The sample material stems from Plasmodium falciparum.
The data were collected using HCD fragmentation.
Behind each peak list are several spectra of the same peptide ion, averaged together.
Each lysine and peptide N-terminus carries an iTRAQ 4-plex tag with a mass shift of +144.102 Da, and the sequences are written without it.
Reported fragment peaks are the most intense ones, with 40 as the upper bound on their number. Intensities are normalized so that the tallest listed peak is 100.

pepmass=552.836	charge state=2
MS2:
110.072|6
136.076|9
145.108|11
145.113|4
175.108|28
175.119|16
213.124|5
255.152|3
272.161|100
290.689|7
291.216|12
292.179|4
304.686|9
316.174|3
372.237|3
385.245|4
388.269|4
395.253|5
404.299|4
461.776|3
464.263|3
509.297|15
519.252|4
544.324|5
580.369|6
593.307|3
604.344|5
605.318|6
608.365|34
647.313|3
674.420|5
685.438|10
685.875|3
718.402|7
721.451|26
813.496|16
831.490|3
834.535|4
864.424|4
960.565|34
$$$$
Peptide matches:
- FQNALLVR [0.99]
Mods: only the fixed ones; Molecular formula: C48[13C]3H85N14[15N]O12; Calculated monoisotopic mass: 1103.6573 Da; Explained intensity: 18%; Order not shown by the fragments: N3-A4
Explained peaks: 175.119 y1; 685.438 y6; 813.496 y7; 292.179 b1; 605.318 b4; 718.402 b5; 831.490 b6; 544.324 p-NH3(2+); 145.108 intact tag